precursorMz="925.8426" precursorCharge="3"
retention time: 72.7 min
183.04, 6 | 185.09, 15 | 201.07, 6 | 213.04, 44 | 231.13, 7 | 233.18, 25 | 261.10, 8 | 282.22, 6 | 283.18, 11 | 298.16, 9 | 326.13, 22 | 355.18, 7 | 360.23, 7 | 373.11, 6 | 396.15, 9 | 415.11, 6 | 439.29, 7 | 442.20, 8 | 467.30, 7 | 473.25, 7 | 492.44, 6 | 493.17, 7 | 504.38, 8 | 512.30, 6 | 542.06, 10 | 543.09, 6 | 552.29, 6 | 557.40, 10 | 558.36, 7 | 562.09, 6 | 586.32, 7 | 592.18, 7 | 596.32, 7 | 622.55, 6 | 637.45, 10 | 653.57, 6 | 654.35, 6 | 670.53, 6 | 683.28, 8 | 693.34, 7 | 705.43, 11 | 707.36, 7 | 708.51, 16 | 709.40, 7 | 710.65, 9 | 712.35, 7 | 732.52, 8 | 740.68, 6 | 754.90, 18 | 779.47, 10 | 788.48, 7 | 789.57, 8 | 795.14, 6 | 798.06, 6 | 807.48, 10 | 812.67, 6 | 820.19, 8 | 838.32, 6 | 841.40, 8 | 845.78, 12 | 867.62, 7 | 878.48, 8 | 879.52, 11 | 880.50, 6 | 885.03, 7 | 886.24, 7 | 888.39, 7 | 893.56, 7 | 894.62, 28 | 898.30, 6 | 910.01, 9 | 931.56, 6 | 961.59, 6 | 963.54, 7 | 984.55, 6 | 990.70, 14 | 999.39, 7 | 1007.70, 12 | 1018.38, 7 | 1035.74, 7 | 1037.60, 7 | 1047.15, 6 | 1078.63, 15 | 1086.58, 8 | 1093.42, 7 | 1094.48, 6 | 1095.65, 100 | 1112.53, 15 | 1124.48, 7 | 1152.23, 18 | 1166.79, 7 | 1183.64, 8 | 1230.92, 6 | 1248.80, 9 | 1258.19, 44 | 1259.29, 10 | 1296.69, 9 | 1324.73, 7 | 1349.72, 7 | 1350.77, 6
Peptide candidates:
- LFPDIPIGYSGHETGIAISVAAVALGAK(+8) [99%]
Mods: a heavy SILAC label on K28
Elemental formula: C122[13C]6H203N29[15N]2O37
Calculated monoisotopic mass: 2774.5098 Da
Error: -1.4 ppm
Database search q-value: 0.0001
Protein match: N-acetylneuraminate-9-phosphate synthase (NANS, Q9NR45)
Position in protein: 206-233
Ions assigned: 233.18 a2; 261.10 b2; 283.18 y3; 396.15 y4; 467.30 y5; 473.25 b4; 504.38 y11 2+; 586.32 b5; 637.45 y7; 683.28 b6; 708.51 y8; 709.40 y8 13C; 779.47 b7-NH3; 789.57 y9-H2O; 807.48 y9; 885.03 b17 2+; 894.62 y10; 990.70 y21 2+; 1007.70 y11; 1047.15 y22 2+; 1078.63 y12; 1086.58 b10-NH3 or y23-H2O 2+; 1095.65 y23 2+; 1152.23 y24 2+; 1248.80 y14; 1258.19 y26 2+

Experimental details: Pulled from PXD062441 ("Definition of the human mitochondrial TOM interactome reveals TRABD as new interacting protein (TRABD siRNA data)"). This one is from Homo sapiens. Conditions of this sample: strain: HEK293 Flp-In T-REx; material: whole cell lysate; medium: SILAC DMEM high glucose with 10% dialyzed FBS; time: 72 h after siRNA transfection; silac mix: TRABD siRNA versus non-targeting siRNA. Proteins were cut into peptides with trypsin. MS/MS on Orbitrap Ascend, fragmentation by HCD. Low-resolution MS/MS; allow 0.5 m/z on fragment masses.